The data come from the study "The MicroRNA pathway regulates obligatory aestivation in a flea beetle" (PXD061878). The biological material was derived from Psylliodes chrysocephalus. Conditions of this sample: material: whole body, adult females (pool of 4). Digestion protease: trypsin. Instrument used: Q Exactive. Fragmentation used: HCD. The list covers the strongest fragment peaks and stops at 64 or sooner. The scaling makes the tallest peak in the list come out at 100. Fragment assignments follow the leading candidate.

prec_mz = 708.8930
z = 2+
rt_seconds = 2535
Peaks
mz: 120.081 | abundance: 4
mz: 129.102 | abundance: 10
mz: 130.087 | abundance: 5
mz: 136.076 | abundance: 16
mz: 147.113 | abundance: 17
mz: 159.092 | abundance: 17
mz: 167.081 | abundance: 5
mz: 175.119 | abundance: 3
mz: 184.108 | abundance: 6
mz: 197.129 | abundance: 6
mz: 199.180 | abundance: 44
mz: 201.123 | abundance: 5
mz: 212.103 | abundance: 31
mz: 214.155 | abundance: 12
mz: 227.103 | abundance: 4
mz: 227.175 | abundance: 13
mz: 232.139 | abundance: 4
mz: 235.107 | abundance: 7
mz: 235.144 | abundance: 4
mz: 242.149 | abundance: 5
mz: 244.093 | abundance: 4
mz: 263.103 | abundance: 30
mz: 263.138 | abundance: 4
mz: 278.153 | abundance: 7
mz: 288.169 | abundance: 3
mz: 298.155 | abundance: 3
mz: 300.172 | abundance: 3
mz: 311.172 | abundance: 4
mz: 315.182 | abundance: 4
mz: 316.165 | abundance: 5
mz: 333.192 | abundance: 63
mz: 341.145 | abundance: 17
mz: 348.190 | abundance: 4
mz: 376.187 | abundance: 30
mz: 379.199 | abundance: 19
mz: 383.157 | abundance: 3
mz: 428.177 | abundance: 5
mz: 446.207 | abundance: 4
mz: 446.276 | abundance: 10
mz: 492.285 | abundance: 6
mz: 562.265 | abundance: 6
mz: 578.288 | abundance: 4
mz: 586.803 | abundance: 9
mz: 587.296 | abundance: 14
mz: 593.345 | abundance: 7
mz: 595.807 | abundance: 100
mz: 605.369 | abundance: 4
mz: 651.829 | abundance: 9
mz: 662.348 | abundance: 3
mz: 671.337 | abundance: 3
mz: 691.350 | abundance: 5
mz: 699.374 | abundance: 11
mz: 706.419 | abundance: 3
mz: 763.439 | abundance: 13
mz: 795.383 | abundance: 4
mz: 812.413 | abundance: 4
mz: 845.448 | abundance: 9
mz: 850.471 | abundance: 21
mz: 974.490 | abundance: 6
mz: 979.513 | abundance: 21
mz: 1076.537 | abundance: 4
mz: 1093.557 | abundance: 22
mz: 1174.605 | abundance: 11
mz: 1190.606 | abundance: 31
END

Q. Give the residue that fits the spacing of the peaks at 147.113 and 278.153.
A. A residue mass of 131.040, that of methionine (M), matches the observed gap of 131.040.

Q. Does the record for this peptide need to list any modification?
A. None.

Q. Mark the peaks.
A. y1 147.113, y2 278.153, y3 379.199, y4 492.285, y5 605.369, y6 706.419, y7 763.439, y8 850.471, y9 979.513, y10 1093.557, y11 1190.606, y11(2+) 595.807, b2 227.175, b8 812.413, y1-H2O 129.102, y1-NH3 130.087, y10-NH3 1076.537, y11-H2O(2+) 586.803, y11-NH3(2+) 587.296, b8-NH3 795.383, a2 199.180, PN-CO internal 184.108, PN internal 212.103, NE internal 244.093, PNE internal 341.145, PNES internal 428.177

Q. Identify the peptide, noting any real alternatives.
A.
* IIPNESGTLITMK | 99%

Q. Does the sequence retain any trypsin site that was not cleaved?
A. Zero missed sites.

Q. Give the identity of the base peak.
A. Identity of m/z 595.807: y11(2+) - the last 11 residues (PNESGTLITMK), charge 2+.

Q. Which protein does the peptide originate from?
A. non-specific serine/threonine protein kinase (PSYICH_LOCUS4557, A0A9P0CR31), residues 446 to 458.